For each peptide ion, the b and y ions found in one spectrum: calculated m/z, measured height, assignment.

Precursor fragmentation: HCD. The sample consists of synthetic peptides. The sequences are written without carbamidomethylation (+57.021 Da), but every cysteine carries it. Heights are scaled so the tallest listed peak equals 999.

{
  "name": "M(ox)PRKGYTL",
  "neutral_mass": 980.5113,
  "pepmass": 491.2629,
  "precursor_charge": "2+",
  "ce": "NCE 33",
  "data": [[850.424, 177, "b7"], [834.483, 234, "y7"], [749.376, 841, "b6"], [737.430, 86, "y6"], [586.313, 290, "b5"], [581.329, 80, "y5"], [529.292, 166, "b4"], [425.716, 441, "b7++"], [417.745, 160, "y7++"], [401.197, 66, "b3"], [396.213, 36, "y3"], [375.192, 232, "b6++"], [293.660, 43, "b5++"], [245.095, 21, "b2"], [233.150, 999, "y2"], [132.102, 386, "y1"]]
}

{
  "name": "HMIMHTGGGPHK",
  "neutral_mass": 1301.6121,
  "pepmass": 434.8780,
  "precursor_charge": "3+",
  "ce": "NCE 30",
  "data": [[1019.455, 36, "b10"], [922.402, 131, "b9"], [921.436, 82, "y9"], [790.395, 160, "y8"], [751.338, 34, "b6"], [653.337, 778, "y7"], [650.290, 125, "b5"], [583.284, 202, "y11++"], [578.761, 186, "b11++"], [552.289, 788, "y6"], [517.764, 127, "y10++"], [513.231, 954, "b4"], [510.231, 781, "b10++"], [495.267, 189, "y5"], [461.705, 660, "b9++"], [461.222, 151, "y9++"], [438.246, 106, "y4"], [433.194, 79, "b8++"], [404.683, 27, "b7++"], [395.701, 192, "y8++"], [382.191, 727, "b3"], [381.224, 122, "y3"], [376.173, 259, "b6++"], [327.172, 113, "y7++"], [325.649, 546, "b5++"], [284.172, 125, "y2"], [269.107, 999, "b2"], [147.113, 456, "y1"]]
}

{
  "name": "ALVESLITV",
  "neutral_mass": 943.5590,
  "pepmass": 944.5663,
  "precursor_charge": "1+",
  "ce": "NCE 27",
  "data": [[827.487, 193, "b8"], [760.445, 13, "y7"], [726.440, 518, "b7"], [661.377, 28, "y6"], [613.356, 999, "b6"], [532.334, 25, "y5"], [500.271, 284, "b5"], [445.302, 19, "y4"], [413.239, 166, "b4"], [332.218, 27, "y3"], [284.197, 96, "b3"], [219.134, 42, "y2"], [185.128, 41, "b2"]]
}

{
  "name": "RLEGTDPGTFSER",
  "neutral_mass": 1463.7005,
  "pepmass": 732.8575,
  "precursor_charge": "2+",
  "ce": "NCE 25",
  "data": [[1308.607, 16, "y12"], [1290.596, 33, "b12"], [1161.553, 4, "b11"], [1074.521, 12, "b10"], [1066.480, 34, "y10"], [927.453, 6, "b9"], [793.384, 943, "y7"], [672.331, 999, "b6"], [399.235, 38, "b3"], [175.119, 53, "y1"]]
}

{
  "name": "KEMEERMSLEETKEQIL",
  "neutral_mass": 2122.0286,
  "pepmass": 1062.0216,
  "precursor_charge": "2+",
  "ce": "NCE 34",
  "data": [[1021.444, 347, "b8"], [939.932, 558, "b15++"], [934.412, 289, "b7"], [875.903, 999, "b14++"], [811.382, 756, "b13++"], [803.372, 535, "b6"], [747.334, 808, "b12++"], [696.810, 727, "b11++"], [632.289, 543, "b10++"], [567.768, 152, "b9++"], [511.226, 168, "b8++"], [389.185, 330, "b3"], [258.145, 397, "b2"], [245.186, 313, "y2"], [132.102, 600, "y1"]]
}

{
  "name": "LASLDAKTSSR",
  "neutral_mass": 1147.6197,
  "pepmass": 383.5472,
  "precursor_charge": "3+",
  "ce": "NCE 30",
  "data": [[764.390, 908, "y7"], [649.363, 497, "y6"], [578.326, 423, "y5"], [518.275, 917, "y10++"], [482.757, 878, "y9++"], [450.231, 999, "y4"], [439.241, 333, "y8++"], [382.698, 479, "y7++"], [349.183, 135, "y3"], [325.185, 346, "y6++"], [289.666, 127, "y5++"], [262.151, 75, "y2"], [185.128, 309, "b2"], [175.119, 291, "y1"]]
}

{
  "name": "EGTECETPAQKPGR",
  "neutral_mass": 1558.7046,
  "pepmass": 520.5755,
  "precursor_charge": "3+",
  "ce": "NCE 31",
  "data": [[983.527, 31, "y9"], [854.484, 103, "y8"], [807.283, 9, "b7"], [753.437, 500, "y7"], [715.838, 77, "y13++"], [687.328, 74, "y12++"], [656.384, 86, "y6"], [636.804, 264, "y11++"], [585.347, 139, "y5"], [577.192, 11, "b5"], [572.282, 999, "y10++"], [492.267, 393, "y9++"], [457.288, 168, "y4"], [427.746, 605, "y8++"], [417.162, 14, "b4"], [377.222, 973, "y7++"], [329.193, 438, "y3"], [328.696, 58, "y6++"], [293.177, 24, "y5++"], [288.119, 35, "b3"], [232.140, 12, "y2"], [229.148, 21, "y4++"], [187.071, 64, "b2"], [175.119, 27, "y1"]]
}

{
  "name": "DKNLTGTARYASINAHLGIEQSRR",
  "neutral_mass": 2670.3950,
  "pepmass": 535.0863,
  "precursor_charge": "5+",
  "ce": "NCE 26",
  "data": [[788.908, 88, "b15++"], [772.084, 62, "y21+++"], [753.389, 53, "b14++"], [734.389, 999, "y20+++"], [709.371, 56, "b20+++"], [700.707, 393, "y19+++"], [696.367, 56, "b13++"], [648.017, 51, "y17+++"], [640.845, 157, "y11++"], [639.826, 111, "b12++"], [629.325, 69, "b6"], [609.655, 113, "b17+++"], [583.823, 157, "y10++"], [572.304, 166, "y15+++"], [572.304, 166, "b5"], [571.960, 166, "b16+++"], [548.305, 266, "y9++"], [526.274, 331, "b15+++"], [479.775, 436, "y8++"], [471.256, 103, "b4"], [427.565, 45, "y11+++"], [423.233, 336, "y7++"], [389.551, 90, "y10+++"], [365.872, 143, "y9+++"], [358.172, 147, "b3"], [273.659, 87, "y4++"], [244.129, 255, "b2"], [175.119, 59, "y1"]]
}

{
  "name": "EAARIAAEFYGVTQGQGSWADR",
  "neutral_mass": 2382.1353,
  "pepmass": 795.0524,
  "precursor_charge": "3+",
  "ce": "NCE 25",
  "data": [[1379.695, 72, "b13"], [1278.648, 340, "b12"], [1261.592, 155, "y12"], [1179.579, 429, "b11"], [1122.558, 209, "b10"], [1105.502, 516, "y10"], [1004.454, 413, "y9"], [959.495, 396, "b9"], [876.396, 999, "y8"], [875.431, 38, "b17++"], [819.374, 152, "y7"], [812.426, 304, "b8"], [782.891, 98, "b15++"], [754.381, 42, "b14++"], [712.831, 49, "y13++"], [691.316, 534, "y6"], [690.351, 239, "b13++"], [683.383, 133, "b7"], [639.828, 153, "b12++"], [634.294, 170, "y5"], [631.300, 55, "y12++"], [612.346, 92, "b6"], [590.293, 458, "b11++"], [561.783, 119, "b10++"], [553.255, 208, "y10++"], [547.262, 137, "y4"], [502.731, 89, "y9++"], [480.251, 150, "b9++"], [406.717, 44, "b8++"], [361.183, 188, "y3"], [290.146, 115, "y2"], [175.119, 131, "y1"]]
}

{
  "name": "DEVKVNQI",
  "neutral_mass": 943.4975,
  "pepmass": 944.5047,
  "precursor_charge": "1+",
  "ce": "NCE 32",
  "data": [[813.410, 125, "b7"], [700.435, 99, "y6"], [685.352, 204, "b6"], [601.367, 322, "y5"], [571.309, 915, "b5"], [472.240, 196, "b4"], [374.203, 67, "y3"], [344.145, 506, "b3"], [260.160, 72, "y2"], [245.077, 999, "b2"]]
}

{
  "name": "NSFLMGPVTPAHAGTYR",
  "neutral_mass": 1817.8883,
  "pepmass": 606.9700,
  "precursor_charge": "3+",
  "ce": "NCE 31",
  "data": [[1226.628, 43, "y12"], [1169.606, 33, "y11"], [1072.553, 57, "y10"], [973.485, 155, "y9"], [872.437, 670, "y8"], [775.385, 175, "y7"], [735.880, 83, "y14++"], [704.347, 229, "y6"], [679.338, 215, "y13++"], [662.329, 26, "b13++"], [613.817, 420, "y12++"], [585.307, 250, "y11++"], [567.289, 263, "y5"], [496.251, 137, "y4"], [487.246, 258, "y9++"], [462.235, 209, "b4"], [436.722, 166, "y8++"], [388.196, 45, "y7++"], [352.677, 151, "y6++"], [349.151, 999, "b3"], [338.182, 28, "y2"], [202.082, 340, "b2"], [175.119, 155, "y1"]]
}

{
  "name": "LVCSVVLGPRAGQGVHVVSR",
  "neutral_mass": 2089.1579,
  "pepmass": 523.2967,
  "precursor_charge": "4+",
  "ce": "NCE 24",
  "data": [[859.495, 19, "y17++"], [815.979, 49, "y16++"], [766.444, 79, "y15++"], [716.910, 133, "y14++"], [660.368, 188, "y13++"], [659.699, 66, "y19+++"], [631.857, 21, "y12++"], [626.676, 999, "y18+++"], [577.323, 17, "b17+++"], [573.332, 201, "y17+++"], [544.322, 90, "y16+++"], [511.299, 91, "y15+++"], [478.276, 42, "y14+++"], [440.581, 25, "y13+++"], [373.190, 47, "b3"], [299.177, 28, "y5++"], [213.160, 231, "b2"]]
}

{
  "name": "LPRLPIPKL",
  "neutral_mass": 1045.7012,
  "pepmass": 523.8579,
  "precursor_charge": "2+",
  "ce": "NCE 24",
  "data": [[933.624, 17, "y8"], [787.519, 44, "b7"], [690.466, 999, "b6"], [577.382, 14, "b5"], [480.329, 14, "b4"], [467.316, 184, "y8++"], [458.311, 165, "b8++"], [394.263, 75, "b7++"], [357.250, 505, "y3"], [345.737, 17, "b6++"], [289.195, 17, "b5++"], [260.197, 23, "y2"], [211.144, 8, "b2"], [132.102, 21, "y1"]]
}